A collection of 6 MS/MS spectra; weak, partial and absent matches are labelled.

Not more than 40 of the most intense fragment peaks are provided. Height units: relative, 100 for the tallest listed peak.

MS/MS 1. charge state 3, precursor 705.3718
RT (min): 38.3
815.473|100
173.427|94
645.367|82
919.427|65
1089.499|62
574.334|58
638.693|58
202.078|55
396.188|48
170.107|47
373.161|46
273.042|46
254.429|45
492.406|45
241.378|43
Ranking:
#1 GAP[+15.9949]GPQGPP[+15.9949]GAP[+15.9949]GPLGIAGLTGAR - 30%
Precursor neutral mass: 2113.094 Da
What each peak is: 396.188 b5+ | 574.334 y6+ | 645.367 y7+ | 815.473 y9+ | 919.427 b11+ | 1089.499 b13+

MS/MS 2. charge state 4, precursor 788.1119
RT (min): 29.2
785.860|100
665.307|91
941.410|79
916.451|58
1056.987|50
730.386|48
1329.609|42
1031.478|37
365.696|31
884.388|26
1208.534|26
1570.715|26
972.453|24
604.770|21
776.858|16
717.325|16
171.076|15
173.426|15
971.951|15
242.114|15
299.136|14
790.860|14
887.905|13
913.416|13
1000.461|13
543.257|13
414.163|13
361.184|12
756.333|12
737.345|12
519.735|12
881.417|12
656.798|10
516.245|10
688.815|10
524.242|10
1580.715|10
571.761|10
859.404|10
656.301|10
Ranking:
#1 GGP[+15.9949]GERGEQGPP[+15.9949]GPAGFP[+15.9949]GAP[+15.9949]GQNGEP[+15.9949]GAKGER - 35%
Precursor neutral mass: 3148.418 Da
What each peak is: 171.076 int GP[+15.9949] | 242.114 int P[+15.9949]GA | 299.136 int P[+15.9949]GQ | 361.184 y3+ | 365.696 y7++ | 414.163 b5+ | 519.735 b11++ | 543.257 int P[+15.9949]GPAGF | 604.770 b13++ | 656.301 y13-NH3++ | 656.798 y13-NH3++ M+1 | 688.815 b15++ | 717.325 b16++ | 730.386 y7+ | 756.333 b8+ | 776.858 y16-NH3++ | 790.860 b17++ | 884.388 b9+ | 913.416 a10+ | 916.451 y9+ | 941.410 b10+ | 1031.478 y32+++ | 1208.534 b13+ | 1580.715 b17+

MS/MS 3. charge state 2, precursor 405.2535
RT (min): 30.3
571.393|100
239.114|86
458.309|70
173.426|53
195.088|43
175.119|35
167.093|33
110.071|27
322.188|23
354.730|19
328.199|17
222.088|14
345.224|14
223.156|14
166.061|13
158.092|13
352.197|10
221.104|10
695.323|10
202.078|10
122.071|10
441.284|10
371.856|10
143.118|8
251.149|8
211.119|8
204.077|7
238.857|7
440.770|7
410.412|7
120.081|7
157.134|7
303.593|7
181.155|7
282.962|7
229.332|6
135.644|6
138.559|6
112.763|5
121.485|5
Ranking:
#1 THILGIR - 98%
Calculated mass: 808.4919 Da | Taxon: Bos taurus | Precursor neutral mass: 808.492 Da | Order not shown by the fragments: G5-I6
What each peak is: 110.071 H immonium | 158.092 y1-NH3+ | 175.119 y1+ | 211.119 a2+ | 221.104 b2-H2O+ | 223.156 int HI-CO | 239.114 b2+ | 251.149 int HI | 328.199 y3-NH3+ | 345.224 y3+ | 352.197 b3+ | 354.730 y6++ | 441.284 y4-NH3+ | 458.309 y4+ | 571.393 y5+

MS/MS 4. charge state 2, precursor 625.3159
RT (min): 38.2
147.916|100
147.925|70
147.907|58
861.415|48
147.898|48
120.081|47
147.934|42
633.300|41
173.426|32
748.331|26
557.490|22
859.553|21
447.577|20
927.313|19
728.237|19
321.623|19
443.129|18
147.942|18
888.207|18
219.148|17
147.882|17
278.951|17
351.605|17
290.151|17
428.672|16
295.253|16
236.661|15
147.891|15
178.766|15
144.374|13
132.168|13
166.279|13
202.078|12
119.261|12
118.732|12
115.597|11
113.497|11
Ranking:
#1 AAFVLDTPEMR - 85%
Calculated mass: 1248.6173 Da | Precursor neutral mass: 1248.617 Da | Order not shown by the fragments: A1-F3, T7-R11
What each peak is: 120.081 F immonium | 290.151 b3+ | 633.300 y5+ | 748.331 y6+ | 861.415 y7+

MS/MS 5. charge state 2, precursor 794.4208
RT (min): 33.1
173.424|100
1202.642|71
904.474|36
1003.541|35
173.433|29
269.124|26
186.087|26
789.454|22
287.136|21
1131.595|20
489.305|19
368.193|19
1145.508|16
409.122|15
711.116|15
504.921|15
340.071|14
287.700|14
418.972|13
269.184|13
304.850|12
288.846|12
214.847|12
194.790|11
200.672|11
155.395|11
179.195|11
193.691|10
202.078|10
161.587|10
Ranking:
#1 GQTVAQVN[+0.9840]NSVSALAK - 90%
#2 GQTVAQVNN[+0.9840]SVSALAK - 5%
The doubt is over which residue is modified.
Calculated mass: 1586.8264 Da | Precursor neutral mass: 1586.827 Da | Order not shown by the fragments: G1-Q2, N9-V11, S12-K16
What each peak is, assuming the first: 186.087 b2+ | 269.124 b3-H2O+ | 287.136 b3+ | 368.193 b4-H2O+ | 489.305 y5+ | 789.454 y8+ | 904.474 y9+ | 1003.541 y10+ | 1131.595 y11+ | 1202.642 y12+

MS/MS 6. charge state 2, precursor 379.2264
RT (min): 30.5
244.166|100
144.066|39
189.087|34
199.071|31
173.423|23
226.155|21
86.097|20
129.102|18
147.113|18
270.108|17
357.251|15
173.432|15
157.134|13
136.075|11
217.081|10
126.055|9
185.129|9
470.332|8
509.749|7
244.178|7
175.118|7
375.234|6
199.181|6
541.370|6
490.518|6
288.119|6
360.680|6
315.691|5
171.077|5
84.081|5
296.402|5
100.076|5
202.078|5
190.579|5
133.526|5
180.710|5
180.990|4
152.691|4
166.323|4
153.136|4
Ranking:
#1 SEAIIPK - 98%
Calculated mass: 756.4382 Da | Precursor neutral mass: 756.438 Da | Order not shown by the fragments: S1-E2
What each peak is: 84.081 K-NH3 immonium | 86.097 L/I immonium | 129.102 y1-H2O+ | 147.113 y1+ | 157.134 int AI-CO | 185.129 int AI | 189.087 a2+ | 199.071 b2-H2O+ | 217.081 b2+ | 226.155 y2-H2O+ | 244.166 y2+ | 270.108 b3-H2O+ | 288.119 b3+ | 357.251 y3+ | 470.332 y4+ | 541.370 y5+

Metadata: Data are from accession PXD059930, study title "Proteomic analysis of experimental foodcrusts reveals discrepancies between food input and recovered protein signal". Salmon, beef fat and beetroot were mixed in 20% steps (21 mixtures), cooked repeatedly in ceramic vessels and the charred foodcrust was sampled after the 1st, 5th and 9th cooking and after 52 days of burial. Proteomics tested how well the recovered proteins reflect the food input. This deposit holds a few food reference runs and a foodcrust run. Digestion was done with trypsin. Which instrument and fragmentation? Orbitrap Fusion and HCD.